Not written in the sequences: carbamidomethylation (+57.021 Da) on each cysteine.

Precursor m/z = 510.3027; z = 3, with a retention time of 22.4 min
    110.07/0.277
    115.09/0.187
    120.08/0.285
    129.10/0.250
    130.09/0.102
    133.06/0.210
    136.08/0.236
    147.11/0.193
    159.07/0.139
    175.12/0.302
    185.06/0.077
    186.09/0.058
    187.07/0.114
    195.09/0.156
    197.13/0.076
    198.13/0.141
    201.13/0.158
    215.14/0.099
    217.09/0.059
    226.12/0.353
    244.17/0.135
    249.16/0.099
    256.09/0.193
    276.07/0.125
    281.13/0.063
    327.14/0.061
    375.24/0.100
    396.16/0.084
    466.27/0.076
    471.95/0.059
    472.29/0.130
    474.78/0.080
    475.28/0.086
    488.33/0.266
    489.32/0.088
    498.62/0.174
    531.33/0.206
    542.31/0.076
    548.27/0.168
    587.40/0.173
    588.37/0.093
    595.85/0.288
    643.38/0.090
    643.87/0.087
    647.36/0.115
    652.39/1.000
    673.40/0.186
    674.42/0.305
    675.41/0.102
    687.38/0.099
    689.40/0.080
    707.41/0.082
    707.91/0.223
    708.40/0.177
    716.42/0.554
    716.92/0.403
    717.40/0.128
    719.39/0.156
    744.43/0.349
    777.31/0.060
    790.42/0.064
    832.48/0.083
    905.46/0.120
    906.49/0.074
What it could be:
  PQLELHLRPQAAR [secure]
Mods: none
Theoretical neutral mass: 1527.8634 Da
Mass error: +14.9 ppm
Cleavages seen: 7 of 12
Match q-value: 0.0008
From protein: Growth/differentiation factor 15 (GDF15, Q99988)
Residues: 178-190
Protein's organism: Homo sapiens
Precursor neutral mass: 1527.886 Da
Stretches of unproven order: H6-R8, P9-A12
Explained peaks:
110.07 imm H
175.12 y1
198.13 a2
226.12 b2
466.27 y8-NH3 2+
474.78 y8 2+
531.33 y9 2+
542.31 y5
595.85 y10 2+
643.38 y11-H2O 2+
643.87 y11-NH3 2+
652.39 y11 2+
707.41 y12-H2O 2+
707.91 y12-NH3 2+
716.42 y12 2+

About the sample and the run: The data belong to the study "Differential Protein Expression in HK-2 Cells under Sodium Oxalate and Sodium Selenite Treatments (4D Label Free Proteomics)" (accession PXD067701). This sample is of Homo sapiens origin. Human proximal tubular HK-2 cells were exposed to sodium oxalate (with sodium selenite also studied) to investigate oxalate-induced injury and ferroptosis by label-free proteomics. These runs hold untreated HK-2 cells and sodium oxalate-treated cells, three replicates each. Experimental condition: strain: HK-2; material: cells; treatment: sodium oxalate. The sample was digested using trypsin. MS instrument: Q Exactive | fragmentation: HCD.